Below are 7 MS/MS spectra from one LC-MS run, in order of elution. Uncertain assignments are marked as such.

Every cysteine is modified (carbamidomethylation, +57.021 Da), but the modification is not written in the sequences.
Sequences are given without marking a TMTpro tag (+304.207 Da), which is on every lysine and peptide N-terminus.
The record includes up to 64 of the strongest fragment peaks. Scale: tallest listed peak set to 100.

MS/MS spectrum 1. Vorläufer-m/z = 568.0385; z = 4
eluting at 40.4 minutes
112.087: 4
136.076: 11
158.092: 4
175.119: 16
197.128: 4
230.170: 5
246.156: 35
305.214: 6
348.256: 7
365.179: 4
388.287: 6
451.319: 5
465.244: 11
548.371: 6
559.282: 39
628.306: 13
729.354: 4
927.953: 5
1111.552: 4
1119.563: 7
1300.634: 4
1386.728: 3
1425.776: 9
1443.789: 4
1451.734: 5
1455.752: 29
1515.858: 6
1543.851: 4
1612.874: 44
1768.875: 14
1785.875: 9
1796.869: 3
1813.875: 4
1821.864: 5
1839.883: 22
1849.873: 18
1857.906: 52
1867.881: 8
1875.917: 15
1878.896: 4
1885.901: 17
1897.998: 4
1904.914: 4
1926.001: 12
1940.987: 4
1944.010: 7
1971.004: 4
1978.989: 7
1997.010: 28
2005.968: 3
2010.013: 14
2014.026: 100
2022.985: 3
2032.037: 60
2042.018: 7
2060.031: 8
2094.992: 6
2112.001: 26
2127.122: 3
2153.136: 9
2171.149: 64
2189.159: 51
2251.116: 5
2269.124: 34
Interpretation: CYTPERKS[+79.9663]PSEAR (very high)
Mods: phosphorylation on S8
Calculated mass: 2268.1219 Da
Error: +1.3 ppm
Backbone bonds with an ion: 8 of 12
Source protein: Microtubule-associated protein 1B (Map1b, P15205)
Protein's organism: Rattus norvegicus
Precursor neutral mass: 2268.125 Da
Residues the ladder does not order: P4-R6, P9-E11
Fragment annotation:
ion	m/z
imm R-NH3	112.087
imm Y	136.076
y1-NH3	158.092
y1	175.119
y2	246.156
intact tag	305.214
b1	465.244
y5	559.282
b2	628.306
b3	729.354
b6	1111.552
a7	1515.858
b7	1543.851
b8-H3PO4	1612.874
b11-H3PO4	1926.001
b11-H2O	2005.968
prec	2269.124

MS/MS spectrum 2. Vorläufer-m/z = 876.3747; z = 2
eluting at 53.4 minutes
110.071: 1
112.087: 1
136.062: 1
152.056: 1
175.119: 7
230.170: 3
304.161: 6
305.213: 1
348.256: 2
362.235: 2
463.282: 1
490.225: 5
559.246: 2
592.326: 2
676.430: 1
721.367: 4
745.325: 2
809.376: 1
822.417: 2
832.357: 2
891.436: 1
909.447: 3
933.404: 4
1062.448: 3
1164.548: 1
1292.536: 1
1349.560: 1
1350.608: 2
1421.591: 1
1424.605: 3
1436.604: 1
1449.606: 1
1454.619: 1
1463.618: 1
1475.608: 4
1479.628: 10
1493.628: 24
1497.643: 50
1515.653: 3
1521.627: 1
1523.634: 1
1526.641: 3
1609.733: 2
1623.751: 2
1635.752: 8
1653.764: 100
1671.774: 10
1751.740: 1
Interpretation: GTEETSWS[+79.9663]GEER (very high)
Mods: phosphorylation on S8
Calculated mass: 1750.7372 Da
Error: -1.3 ppm
Backbone bonds with an ion: 9 of 11
Source protein: Splicing factor, arginine/serine-rich 19 (Scaf1, Q63624)
Protein's organism: Rattus norvegicus
Precursor neutral mass: 1750.735 Da
Residues the ladder does not order: W7-S8, G9-E10
Fragment annotation:
ion	m/z
imm R-NH3	112.087
y1	175.119
y2	304.161
intact tag	305.213
b1	362.235
b2	463.282
y4	490.225
y5-H3PO4	559.246
b3	592.326
b4	721.367
y6-H3PO4	745.325
b5	822.417
y7-H3PO4	832.357
b6-H2O	891.436
b6	909.447
y8-H3PO4	933.404
y9-H3PO4	1062.448
b8-H3PO4	1164.548
y11-H3PO4	1292.536
b10-H3PO4	1350.608
prec	1751.740

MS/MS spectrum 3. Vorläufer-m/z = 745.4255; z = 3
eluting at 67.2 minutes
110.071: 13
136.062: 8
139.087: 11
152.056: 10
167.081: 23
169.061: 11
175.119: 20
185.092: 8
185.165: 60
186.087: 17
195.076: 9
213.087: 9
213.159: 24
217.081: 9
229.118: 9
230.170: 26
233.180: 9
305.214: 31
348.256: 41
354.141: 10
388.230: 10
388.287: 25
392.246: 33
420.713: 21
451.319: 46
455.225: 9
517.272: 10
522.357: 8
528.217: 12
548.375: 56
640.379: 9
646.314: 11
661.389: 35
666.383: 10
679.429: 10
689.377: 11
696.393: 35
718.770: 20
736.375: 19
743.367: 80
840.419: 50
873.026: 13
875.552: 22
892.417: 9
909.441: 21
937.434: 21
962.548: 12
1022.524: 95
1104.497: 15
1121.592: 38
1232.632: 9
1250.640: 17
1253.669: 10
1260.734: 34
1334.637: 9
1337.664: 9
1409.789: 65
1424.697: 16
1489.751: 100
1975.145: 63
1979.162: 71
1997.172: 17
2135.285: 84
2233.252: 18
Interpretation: SPAEAKS[+79.9663]PVEVK (high)
Mods: phosphorylation on S7
Calculated mass: 2233.2541 Da
Error: +0.3 ppm
Backbone bonds with an ion: 5 of 11
Source protein: Neurofilament heavy polypeptide (Nefh, P16884)
Protein's organism: Rattus norvegicus
Precursor neutral mass: 2233.255 Da
Residues the ladder does not order: P2-E4, A5-S7, P8-V9, E10-V11
Fragment annotation:
ion	m/z
intact tag	305.214
b1	392.246
y1	451.319
y3	679.429
b4	689.377
y11-H3PO4^2	873.026
y5	875.552

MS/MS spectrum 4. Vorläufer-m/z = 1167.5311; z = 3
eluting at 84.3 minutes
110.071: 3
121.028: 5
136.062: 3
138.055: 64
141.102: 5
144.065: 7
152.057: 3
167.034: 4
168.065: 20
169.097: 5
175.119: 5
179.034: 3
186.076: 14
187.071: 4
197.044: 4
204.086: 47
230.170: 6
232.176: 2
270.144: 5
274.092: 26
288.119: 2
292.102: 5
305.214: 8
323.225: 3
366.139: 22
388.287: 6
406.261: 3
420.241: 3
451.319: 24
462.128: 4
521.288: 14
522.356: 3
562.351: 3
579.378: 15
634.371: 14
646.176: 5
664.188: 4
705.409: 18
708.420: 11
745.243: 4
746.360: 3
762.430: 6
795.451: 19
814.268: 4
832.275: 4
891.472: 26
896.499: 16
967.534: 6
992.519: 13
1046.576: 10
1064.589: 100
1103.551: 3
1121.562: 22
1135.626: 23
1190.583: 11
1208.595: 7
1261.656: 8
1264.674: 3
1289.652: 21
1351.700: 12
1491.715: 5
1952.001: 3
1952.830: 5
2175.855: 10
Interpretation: TDIAGETESVS[+79.9663]DCADDVSEAPATSEQK (high) or TDIAGETES[+79.9663]VSDCADDVSEAPATSEQK (very low)
Mods: phosphorylation on S11
Calculated mass: 3499.5682 Da
Error: +0.9 ppm
Backbone bonds with an ion: 19 of 26
Source protein: Lipopolysaccharide-responsive and beige-like anchor protein (Lrba, A0A0G2JYR4)
Protein's organism: Rattus norvegicus
Precursor neutral mass: 3499.571 Da
Residues the ladder does not order: V10-V17
Fragment annotation (first sequence):
ion	m/z
internal AP-CO	141.102
internal AP	169.097
internal GE	187.071
internal PAT	270.144
internal GET	288.119
intact tag	305.214
b1	406.261
y1	451.319
internal DCAD	462.128
b2	521.288
y2-NH3	562.351
y2	579.378
b3	634.371
b4	705.409
y3	708.420
b5	762.430
y4	795.451
b6	891.472
y5	896.499
y6	967.534
b7	992.519
y7-H2O	1046.576
y7	1064.589
b8-H2O	1103.551
b8	1121.562
y8	1135.626
b9-H2O	1190.583
b9	1208.595
y9	1264.674
b10-H2O	1289.652
y10	1351.700
b12-H3PO4	1491.715
b16-H3PO4	1952.830

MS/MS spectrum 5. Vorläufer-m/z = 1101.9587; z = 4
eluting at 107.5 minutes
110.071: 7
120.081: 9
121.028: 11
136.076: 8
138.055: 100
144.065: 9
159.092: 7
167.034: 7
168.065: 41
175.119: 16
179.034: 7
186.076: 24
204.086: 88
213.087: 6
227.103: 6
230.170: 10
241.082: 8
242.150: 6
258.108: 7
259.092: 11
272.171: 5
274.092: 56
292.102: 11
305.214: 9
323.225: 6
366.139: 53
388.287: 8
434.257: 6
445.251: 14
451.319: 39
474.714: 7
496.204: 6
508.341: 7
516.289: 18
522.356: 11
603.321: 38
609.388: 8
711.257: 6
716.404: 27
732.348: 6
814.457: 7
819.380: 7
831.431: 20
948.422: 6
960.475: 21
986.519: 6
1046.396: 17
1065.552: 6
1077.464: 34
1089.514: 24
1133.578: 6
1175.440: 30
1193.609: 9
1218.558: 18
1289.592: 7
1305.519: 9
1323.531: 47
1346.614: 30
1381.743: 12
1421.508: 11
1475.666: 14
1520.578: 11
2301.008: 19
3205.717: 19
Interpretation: ENDS[+79.9663]SEEMDVLQASSPVS[+79.9663]DDTTQEGAEEEDISAGNVR (very low) or ENDS[+79.9663]SEEMDVLQASS[+79.9663]PVSDDTTQEGAEEEDISAGNVR (very low) or ENDS[+79.9663]SEEMDVLQASSPVSDDT[+79.9663]TQEGAEEEDISAGNVR (very low) or ENDS[+79.9663]SEEMDVLQASSPVSDDTT[+79.9663]QEGAEEEDISAGNVR (very low)
Precursor neutral mass: 4403.806 Da
Fragment annotation (first sequence):
ion	m/z
y1	175.119
internal EGA	258.108
intact tag	305.214
b1	434.257
y4	445.251
y5	516.289
y6	603.321
y7	716.404
b4-H3PO4	732.348
b5-H3PO4	819.380
y8	831.431
b6-H3PO4	948.422
y9	960.475
b6	1046.396
prec-H3PO4^4	1077.464
y10	1089.514
b7	1175.440
y11	1218.558
y12	1289.592
b9-H3PO4	1323.531
y13	1346.614
b9	1421.508
y14	1475.666
b10	1520.578
y22-H3PO4	2301.008

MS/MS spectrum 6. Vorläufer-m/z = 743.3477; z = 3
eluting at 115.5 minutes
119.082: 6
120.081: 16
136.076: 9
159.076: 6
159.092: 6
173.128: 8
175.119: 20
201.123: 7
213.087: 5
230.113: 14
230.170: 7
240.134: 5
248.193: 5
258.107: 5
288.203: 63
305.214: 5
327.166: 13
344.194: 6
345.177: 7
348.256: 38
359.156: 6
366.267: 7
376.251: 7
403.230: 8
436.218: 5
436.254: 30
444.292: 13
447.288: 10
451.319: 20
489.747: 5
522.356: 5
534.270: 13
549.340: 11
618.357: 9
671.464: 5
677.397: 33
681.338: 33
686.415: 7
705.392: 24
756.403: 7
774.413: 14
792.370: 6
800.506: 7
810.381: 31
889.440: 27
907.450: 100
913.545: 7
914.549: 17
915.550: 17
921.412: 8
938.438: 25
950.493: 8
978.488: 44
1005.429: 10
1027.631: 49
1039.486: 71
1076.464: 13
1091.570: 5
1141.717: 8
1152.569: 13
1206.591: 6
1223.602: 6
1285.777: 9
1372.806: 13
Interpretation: MIS[+79.9663]SSDAITQEFMDLR (low) or MISS[+79.9663]SDAITQEFMDLR (very low) or MISSS[+79.9663]DAITQEFMDLR (very low)
Source protein: Microtubule-actin cross-linking factor 1 (Macf1, D3ZHV2)
Protein's organism: Rattus norvegicus
Precursor neutral mass: 2227.021 Da
Fragment annotation (first sequence):
ion	m/z
imm F	120.081
y1	175.119
internal TQ	230.113
internal QE	258.107
y2	288.203
intact tag	305.214
internal TQE	359.156
y3	403.230
b1	436.254
y4	534.270
b2	549.340
b3-H3PO4	618.357
y5	681.338
b4-H3PO4	705.392
y6-H2O	792.370
y6	810.381
b6-H3PO4	907.450
y7-NH3	921.412
y7	938.438
b7-H3PO4	978.488
b6	1005.429
y8	1039.486
b7	1076.464
b8-H3PO4	1091.570
y9	1152.569
y10-NH3	1206.591
y10	1223.602

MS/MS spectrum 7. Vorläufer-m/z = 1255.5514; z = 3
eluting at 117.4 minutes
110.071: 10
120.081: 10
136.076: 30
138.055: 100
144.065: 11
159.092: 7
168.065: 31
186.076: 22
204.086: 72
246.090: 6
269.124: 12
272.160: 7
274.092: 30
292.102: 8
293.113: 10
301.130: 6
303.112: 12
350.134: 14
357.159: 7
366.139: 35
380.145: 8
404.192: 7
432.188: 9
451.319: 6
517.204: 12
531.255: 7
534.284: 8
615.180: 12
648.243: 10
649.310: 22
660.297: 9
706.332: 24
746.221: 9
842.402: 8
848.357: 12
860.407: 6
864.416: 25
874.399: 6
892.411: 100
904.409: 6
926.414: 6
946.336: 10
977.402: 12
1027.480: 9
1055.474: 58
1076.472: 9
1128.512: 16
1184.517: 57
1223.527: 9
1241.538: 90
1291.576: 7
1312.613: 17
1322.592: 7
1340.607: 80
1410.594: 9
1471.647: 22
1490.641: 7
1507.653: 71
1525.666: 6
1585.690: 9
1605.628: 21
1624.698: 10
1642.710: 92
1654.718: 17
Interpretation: NDDGWYEGVMNGVTGLFPGNYVESIMHYS[+79.9663]E (very high)
Mods: phosphorylation on S29
Calculated mass: 3763.6173 Da
Error: +4.0 ppm
Backbone bonds with an ion: 15 of 29
Source protein: RCG22366, isoform CRA_b (Abi2, A6IPC6)
Protein's organism: Rattus norvegicus
Precursor neutral mass: 3763.632 Da
Residues the ladder does not order: N1-D2, V13-F17, P18-E23, S24-I25, H27-E30
Fragment annotation:
ion	m/z
imm H	110.071
imm F	120.081
imm Y	136.076
imm W	159.092
internal MN	246.090
internal PGN	269.124
internal TGL	272.160
internal YE	293.113
internal HY	301.130
internal MNG	303.112
internal YEG	350.134
y3-H3PO4	380.145
internal PGNY	432.188
y4-H3PO4	517.204
internal PGNYV	531.255
b2	534.284
y4	615.180
y5-H3PO4	648.243
b3	649.310
internal PGNYVE	660.297
b4	706.332
y5	746.221
y7-H3PO4	848.357
a5	864.416
b5-H2O	874.399
b5	892.411
y7	946.336
y8-H3PO4	977.402
a6	1027.480
b6	1055.474
y9-H3PO4	1076.472
b7	1184.517
b8-H2O	1223.527
b8	1241.538
a9	1312.613
b9-H2O	1322.592
b9	1340.607
y12-H3PO4	1410.594
b10	1471.647
y13-H3PO4	1507.653
b11	1585.690
y13	1605.628
b12-H2O	1624.698
b12	1642.710
y14-H3PO4	1654.718

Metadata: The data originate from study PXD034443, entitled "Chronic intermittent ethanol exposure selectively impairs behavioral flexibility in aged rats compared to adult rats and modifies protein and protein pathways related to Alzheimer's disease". The sample was prepared from Rattus norvegicus. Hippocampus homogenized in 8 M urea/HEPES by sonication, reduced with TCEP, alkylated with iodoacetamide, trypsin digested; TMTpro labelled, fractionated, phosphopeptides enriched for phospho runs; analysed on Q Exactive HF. Conditions of this sample: material: hippocampus; time: aged (70 weeks old at start); extract: phosphopeptide enrichment; tmt mix: ethanol gavage and water gavage rats; fraction: 11. Digestion was done with trypsin. MS/MS acquired on Q Exactive HF.